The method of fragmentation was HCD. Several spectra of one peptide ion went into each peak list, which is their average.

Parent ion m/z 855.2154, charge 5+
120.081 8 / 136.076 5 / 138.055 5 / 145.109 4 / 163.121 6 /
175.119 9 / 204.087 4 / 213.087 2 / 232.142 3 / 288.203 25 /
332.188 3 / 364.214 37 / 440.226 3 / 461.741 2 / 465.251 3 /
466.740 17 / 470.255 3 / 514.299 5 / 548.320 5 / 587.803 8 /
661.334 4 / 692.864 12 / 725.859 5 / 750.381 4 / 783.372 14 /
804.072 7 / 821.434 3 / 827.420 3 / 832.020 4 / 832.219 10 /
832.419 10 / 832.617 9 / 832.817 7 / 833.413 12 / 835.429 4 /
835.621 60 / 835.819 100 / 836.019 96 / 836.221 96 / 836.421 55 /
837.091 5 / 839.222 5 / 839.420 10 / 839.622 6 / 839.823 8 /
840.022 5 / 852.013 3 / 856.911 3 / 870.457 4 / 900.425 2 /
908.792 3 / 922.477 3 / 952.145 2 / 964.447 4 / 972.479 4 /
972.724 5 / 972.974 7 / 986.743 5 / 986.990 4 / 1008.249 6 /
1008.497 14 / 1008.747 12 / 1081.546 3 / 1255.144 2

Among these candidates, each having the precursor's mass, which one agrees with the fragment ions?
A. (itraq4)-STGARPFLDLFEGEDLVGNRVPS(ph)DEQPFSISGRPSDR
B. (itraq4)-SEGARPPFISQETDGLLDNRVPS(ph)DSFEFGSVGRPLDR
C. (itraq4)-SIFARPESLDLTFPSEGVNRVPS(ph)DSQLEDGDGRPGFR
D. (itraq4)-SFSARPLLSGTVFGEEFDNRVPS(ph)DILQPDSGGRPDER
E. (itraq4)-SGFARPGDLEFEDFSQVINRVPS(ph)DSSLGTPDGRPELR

E, peptide (itraq4)-SGFARPGDLEFEDFSQVINRVPS(ph)DSSLGTPDGRPELR.

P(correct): 90%
Peak identities:
120.081: immonium F
145.109: intact tag
175.119: y1
232.142: b1
288.203: y2
332.188: b5(2+)
364.214: y6(2+)
440.226: int(GRPE)
461.741: y8-NH3(2+)
466.740: b8(2+)
470.255: y8(2+)
514.299: y4
587.803: b10(2+)
661.334: b11(2+)
692.864: y13(2+)
725.859: b12(2+)
750.381: y14(2+)
783.372: b13(2+)
804.072: b20(3+)
833.413: y16-H3PO4(2+)
835.621: p-H3PO4(5+)
835.819: p-H3PO4(5+) iso1
836.019: p-H3PO4(5+) iso2
836.221: p-H3PO4(5+) iso3
837.091: b21(3+)
856.911: b14(2+)
900.425: b15(2+)
922.477: y8-NH3
964.447: b16(2+)
1255.144: b21(2+)